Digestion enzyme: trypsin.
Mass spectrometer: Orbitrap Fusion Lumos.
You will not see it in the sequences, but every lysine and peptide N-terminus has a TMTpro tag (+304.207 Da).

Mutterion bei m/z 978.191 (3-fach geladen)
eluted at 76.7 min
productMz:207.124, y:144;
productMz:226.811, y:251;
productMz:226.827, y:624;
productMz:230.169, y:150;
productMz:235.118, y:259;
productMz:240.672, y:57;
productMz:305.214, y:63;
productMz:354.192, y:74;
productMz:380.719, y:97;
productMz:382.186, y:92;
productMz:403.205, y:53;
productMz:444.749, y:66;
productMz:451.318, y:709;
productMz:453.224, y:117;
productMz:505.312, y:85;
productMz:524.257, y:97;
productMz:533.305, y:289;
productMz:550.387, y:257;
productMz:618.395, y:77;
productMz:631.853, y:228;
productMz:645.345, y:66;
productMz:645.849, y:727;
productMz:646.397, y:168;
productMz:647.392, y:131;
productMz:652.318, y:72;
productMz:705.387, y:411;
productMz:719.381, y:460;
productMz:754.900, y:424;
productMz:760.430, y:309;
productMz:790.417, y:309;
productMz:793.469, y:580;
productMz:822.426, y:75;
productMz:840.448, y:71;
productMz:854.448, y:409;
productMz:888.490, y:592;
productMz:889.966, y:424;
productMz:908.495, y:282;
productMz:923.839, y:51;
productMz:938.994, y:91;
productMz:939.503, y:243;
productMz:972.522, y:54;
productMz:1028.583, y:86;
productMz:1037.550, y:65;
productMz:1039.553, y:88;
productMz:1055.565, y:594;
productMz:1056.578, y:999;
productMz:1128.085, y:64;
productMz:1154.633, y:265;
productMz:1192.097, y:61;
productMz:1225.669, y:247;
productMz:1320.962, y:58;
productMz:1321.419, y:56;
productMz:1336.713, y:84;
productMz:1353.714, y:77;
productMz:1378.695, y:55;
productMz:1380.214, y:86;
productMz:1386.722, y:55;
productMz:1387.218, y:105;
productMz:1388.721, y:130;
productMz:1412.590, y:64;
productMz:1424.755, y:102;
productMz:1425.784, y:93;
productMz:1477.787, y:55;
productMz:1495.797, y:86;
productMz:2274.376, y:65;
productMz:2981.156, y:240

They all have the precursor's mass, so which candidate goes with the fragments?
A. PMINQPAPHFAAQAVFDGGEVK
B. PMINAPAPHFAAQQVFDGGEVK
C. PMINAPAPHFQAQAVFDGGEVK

A - PMINQPAPHFAAQAVFDGGEVK. Matched b and y ions: 22 for A, 12 for B and 18 for C.

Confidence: 99%
Labelled peaks: 1056.578 is b7; 645.849 is b9 2+; 451.318 is y1; 1055.565 is y7; 888.490 is b5; 793.469 is y5; 719.381 is b10 2+; 889.966 is b14 2+; 754.900 is b11 2+; 854.448 is b13 2+; 790.417 is b12 2+; 760.430 is b4; 533.305 is b2; 908.495 is y6; 1154.633 is y8; 235.118 is internal-PH; 550.387 is y2; 1225.669 is y9; 939.503 is b15 2+; 207.124 is internal-PH-CO; 453.224 is internal-APHF; 1424.755 is y11; 524.257 is internal-PHFAA; 382.186 is internal-PHF; 938.994 is y15 2+; 1039.553 is b7-NH3; 1028.583 is a7; 1495.797 is y12; 505.312 is a2; 618.395 is a3; 652.318 is internal-PHFAAQ; 1037.550 is y7-H2O; 305.214 is whole tag; 1192.097 is b20 2+; 1477.787 is y12-H2O; 972.522 is prec-NH3 3+; 403.205 is internal-PAPH